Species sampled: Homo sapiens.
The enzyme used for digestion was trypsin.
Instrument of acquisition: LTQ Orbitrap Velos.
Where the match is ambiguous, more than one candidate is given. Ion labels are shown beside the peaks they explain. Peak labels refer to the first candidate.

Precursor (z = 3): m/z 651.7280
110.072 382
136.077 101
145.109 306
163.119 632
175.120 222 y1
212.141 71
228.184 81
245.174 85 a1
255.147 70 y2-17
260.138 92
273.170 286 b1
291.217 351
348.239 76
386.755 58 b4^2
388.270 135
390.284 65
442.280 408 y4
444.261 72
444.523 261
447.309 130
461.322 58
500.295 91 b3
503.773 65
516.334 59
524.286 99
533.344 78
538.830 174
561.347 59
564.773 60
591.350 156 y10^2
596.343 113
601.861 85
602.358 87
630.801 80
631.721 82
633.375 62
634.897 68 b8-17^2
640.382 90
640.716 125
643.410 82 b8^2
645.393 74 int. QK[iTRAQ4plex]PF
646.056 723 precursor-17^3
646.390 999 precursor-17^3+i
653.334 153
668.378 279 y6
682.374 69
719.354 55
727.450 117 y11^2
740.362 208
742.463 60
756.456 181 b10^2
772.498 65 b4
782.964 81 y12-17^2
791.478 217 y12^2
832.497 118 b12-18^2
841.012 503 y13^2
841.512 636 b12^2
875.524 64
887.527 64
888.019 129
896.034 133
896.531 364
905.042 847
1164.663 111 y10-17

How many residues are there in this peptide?
14 amino acid residues.

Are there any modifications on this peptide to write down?
Yes. To report: an iTRAQ 4-plex tag on the N-terminus and an iTRAQ 4-plex tag on K4.

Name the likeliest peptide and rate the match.
[iTRAQ4plex]-QVQK[iTRAQ4plex]PFLRPELGPR
Chance of being right: 0.99